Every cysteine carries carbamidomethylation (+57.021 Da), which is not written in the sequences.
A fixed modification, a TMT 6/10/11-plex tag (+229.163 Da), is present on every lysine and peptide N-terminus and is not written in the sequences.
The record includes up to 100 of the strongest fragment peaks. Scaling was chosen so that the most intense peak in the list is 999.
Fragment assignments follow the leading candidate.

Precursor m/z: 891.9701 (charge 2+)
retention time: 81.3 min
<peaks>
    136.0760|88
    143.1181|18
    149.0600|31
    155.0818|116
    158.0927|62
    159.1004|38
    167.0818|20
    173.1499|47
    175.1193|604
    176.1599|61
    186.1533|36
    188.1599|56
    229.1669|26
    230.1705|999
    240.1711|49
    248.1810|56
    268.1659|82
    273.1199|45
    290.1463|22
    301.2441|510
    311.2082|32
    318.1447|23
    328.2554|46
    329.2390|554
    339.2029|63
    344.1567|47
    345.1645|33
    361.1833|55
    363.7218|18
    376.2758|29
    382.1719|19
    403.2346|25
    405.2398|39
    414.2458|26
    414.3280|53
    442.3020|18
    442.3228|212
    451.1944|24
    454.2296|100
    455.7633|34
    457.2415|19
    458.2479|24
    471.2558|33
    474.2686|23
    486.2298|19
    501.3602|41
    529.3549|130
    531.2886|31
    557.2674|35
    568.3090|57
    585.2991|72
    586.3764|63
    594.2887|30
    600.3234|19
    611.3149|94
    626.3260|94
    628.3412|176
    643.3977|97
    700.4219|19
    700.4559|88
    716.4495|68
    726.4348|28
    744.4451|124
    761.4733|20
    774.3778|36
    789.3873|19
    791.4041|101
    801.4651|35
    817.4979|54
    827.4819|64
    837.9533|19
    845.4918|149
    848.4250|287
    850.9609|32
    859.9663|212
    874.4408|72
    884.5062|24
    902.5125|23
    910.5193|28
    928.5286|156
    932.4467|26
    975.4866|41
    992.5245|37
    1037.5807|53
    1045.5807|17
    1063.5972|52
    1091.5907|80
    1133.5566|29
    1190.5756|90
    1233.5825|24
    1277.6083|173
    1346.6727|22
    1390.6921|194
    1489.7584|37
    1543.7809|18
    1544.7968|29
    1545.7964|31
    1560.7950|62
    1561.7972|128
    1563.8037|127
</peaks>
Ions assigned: 175.1193 y1; 290.1463 y2; 361.1833 y3; 474.2686 y4; 531.2886 y5; 628.3412 y6; 791.4041 y7; 329.2390 b1; 442.3228 b2; 529.3549 b3; 586.3764 b4; 643.3977 b5; 744.4451 b6; 845.4918 b7; 992.5245 b8; 158.0927 y1-17; 273.1199 y2-17; 344.1567 y3-17; 457.2415 y4-17; 611.3149 y6-17; 774.3778 y7-17; 874.4408 y8-64; 975.4866 y9-64; 1133.5566 y11-64; 1190.5756 y12-64; 1277.6083 y13-64; 1390.6921 y14-64; 726.4348 b6-18; 827.4819 b7-18; 928.5286 b8-64; 1091.5907 b9-64; 301.2441 a1; 414.3280 a2; 501.3602 a3; 716.4495 a6; 817.4979 a7; 859.9663 p-64(2+); 155.0818 int. PG; 268.1659 int. PGI; 318.1447 int. YPG; 339.2029 int. PGIA; 454.2296 int. PGIAD; 136.0760 imm. Y; 230.1705 tag ion
Call: VLSGGTTM[Oxidation]YPGIADR (weak, 50%); else VLSGGTTM[Oxidation]YPGLADR (weak, 50%)
I/L variants: identical fragment masses.

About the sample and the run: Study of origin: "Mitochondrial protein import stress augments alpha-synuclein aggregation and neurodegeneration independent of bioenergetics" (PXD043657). The sample derives from Mus musculus. Sample details: material: spinal cord, Triton X-100 insoluble fraction; extract: 0.5% Triton X-100 insoluble fraction. Digestion of the proteins employed trypsin. Data were collected on Orbitrap Fusion Lumos.